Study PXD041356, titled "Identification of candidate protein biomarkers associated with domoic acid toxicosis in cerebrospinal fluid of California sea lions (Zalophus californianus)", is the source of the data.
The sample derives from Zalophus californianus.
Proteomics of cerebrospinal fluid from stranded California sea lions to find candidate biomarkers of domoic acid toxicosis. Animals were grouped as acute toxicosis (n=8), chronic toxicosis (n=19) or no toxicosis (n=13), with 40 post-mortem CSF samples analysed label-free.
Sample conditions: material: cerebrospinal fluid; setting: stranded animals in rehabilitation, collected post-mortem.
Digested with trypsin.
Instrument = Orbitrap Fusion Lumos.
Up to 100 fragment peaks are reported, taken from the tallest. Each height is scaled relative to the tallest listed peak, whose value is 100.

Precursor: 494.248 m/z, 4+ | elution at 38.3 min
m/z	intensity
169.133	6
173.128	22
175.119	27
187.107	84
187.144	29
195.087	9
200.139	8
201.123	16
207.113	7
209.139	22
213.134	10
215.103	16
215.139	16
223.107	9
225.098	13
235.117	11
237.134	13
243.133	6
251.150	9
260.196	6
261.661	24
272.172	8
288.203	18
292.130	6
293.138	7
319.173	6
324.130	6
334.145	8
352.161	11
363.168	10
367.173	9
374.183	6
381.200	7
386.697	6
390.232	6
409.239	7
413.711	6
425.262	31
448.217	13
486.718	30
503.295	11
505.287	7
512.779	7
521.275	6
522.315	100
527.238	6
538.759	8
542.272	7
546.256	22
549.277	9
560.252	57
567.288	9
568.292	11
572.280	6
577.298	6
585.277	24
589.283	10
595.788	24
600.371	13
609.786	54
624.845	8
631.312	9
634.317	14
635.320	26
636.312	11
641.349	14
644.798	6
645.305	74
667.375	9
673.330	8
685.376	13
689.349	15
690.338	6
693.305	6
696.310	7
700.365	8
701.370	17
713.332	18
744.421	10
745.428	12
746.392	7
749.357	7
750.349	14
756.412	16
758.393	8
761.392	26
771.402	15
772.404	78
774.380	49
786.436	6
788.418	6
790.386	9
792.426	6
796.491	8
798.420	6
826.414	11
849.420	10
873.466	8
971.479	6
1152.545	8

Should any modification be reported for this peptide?
No reportable modification.

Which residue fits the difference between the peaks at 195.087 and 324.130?
The gap equals 129.043 and corresponds to glutamate (E), which has a residue mass of 129.043.

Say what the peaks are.
175.119 [y_1], 288.203 [y_2], 425.262 [y_3], 213.134 [y_3²⁺], 522.315 [y_4], 261.661 [y_4²⁺], 685.376 [y_5], 756.412 [y_6], 195.087 [b_2], 324.130 [b_3], 486.718 [b_8²⁺], 560.252 [b_9²⁺], 609.786 [b_10²⁺], 645.305 [b_11²⁺], 505.287 [y_4-NH3]

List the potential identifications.
HGEHERPEFVAYPHLR [fairly confident]
Looks chimeric with: TQHLSVETSYLQHESGR (4+, m/z 493.75): 319.173 [y_3], 367.173 [b_3], 448.217 [y_4], 567.288 [b_5], 585.277 [y_5], 713.332 [y_6], 826.414 [y_7]